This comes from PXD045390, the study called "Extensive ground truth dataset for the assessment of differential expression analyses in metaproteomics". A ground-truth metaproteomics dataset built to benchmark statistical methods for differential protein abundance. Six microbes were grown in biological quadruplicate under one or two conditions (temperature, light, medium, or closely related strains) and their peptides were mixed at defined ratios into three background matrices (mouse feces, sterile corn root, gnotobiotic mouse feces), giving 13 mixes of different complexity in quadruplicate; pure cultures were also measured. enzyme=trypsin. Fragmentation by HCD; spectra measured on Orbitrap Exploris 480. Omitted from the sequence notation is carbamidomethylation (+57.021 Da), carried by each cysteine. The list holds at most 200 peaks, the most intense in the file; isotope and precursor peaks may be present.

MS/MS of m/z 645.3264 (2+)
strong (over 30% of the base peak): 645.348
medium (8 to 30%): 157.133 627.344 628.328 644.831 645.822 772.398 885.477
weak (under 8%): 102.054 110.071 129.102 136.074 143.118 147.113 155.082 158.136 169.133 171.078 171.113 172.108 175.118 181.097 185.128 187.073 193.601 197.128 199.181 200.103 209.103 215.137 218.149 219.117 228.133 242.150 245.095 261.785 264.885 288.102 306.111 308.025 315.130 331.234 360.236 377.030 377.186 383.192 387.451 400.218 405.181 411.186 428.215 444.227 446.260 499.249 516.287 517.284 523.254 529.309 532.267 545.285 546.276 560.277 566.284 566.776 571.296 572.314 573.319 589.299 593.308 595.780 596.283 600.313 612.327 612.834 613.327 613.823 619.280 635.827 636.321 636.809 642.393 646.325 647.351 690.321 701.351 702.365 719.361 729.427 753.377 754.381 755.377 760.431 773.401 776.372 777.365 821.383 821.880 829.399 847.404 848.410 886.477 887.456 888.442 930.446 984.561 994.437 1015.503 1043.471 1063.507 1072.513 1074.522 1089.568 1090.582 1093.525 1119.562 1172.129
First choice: GTM(ox)VLAEPDGRK
Est. probability: 99%
Lower-ranked matches: none
PTMs: oxidation on M3 | Elemental formula: C53H92N16O19S | Calculated mass: 1288.6445 Da | Mass error: -4.9 ppm | Bonds covered: 8 of 11 | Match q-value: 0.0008 | Neutral mass: 1288.638 Da
What each peak is:
  102.054 imm E
  129.102 y1-H2O
  147.113 y1
  288.102 b3-H2O
  306.111 b3
  360.236 y3
  377.186 a4
  405.181 b4
  566.284 y10^2
  571.296 b6-H2O
  572.314 y5
  573.319 y5 iso1
  589.299 b6
  613.327 prec-CH4SO^2
  613.823 prec-CH4SO^2 iso1
  636.321 prec-H2O^2
  636.809 prec-NH3^2
  701.351 y6
  754.381 y7-H2O
  772.398 y7
  773.401 y7 iso1
  885.477 y8
  886.477 y8 iso1
  984.561 y9